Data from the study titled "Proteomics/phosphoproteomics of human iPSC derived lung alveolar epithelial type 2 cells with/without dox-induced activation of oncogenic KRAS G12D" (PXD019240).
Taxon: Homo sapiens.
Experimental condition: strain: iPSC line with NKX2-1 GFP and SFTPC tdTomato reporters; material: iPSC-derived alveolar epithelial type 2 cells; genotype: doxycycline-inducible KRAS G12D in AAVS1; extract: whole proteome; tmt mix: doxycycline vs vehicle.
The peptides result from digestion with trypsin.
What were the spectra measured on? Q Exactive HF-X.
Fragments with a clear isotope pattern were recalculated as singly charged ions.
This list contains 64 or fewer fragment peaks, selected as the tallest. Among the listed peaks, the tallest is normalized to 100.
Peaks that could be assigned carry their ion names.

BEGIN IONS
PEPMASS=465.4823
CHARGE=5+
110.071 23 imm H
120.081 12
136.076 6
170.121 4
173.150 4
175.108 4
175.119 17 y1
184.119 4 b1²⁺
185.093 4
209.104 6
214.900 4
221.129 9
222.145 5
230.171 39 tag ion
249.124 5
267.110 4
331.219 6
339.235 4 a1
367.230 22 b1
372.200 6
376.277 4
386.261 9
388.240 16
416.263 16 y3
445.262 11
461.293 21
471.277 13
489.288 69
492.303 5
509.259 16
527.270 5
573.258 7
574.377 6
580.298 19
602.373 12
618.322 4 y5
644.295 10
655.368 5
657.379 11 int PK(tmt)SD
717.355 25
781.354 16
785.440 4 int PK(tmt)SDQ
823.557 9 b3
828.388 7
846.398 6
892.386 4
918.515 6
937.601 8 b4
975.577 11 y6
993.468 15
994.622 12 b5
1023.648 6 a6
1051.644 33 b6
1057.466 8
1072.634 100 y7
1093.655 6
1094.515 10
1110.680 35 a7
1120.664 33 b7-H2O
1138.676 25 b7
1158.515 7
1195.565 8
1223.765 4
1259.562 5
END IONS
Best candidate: (tmt)-HVK(tmt)NGGSIPK(tmt)SDQLR
How sure: secure
Modifications: a TMT 6/10/11-plex tag on the N-terminus, a TMT 6/10/11-plex tag on K3 and a TMT 6/10/11-plex tag on K10 | Elemental formula: C93[13C]12H178N27[15N]3O28 | Calculated mass: 2322.3740 Da | Explained intensity: 49% | Backbone bonds with an ion: 11 of 14 | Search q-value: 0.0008 | Measured neutral mass: 2322.375 Da | Stretches of unproven order: V2-K3, S11-D12, Q13-L14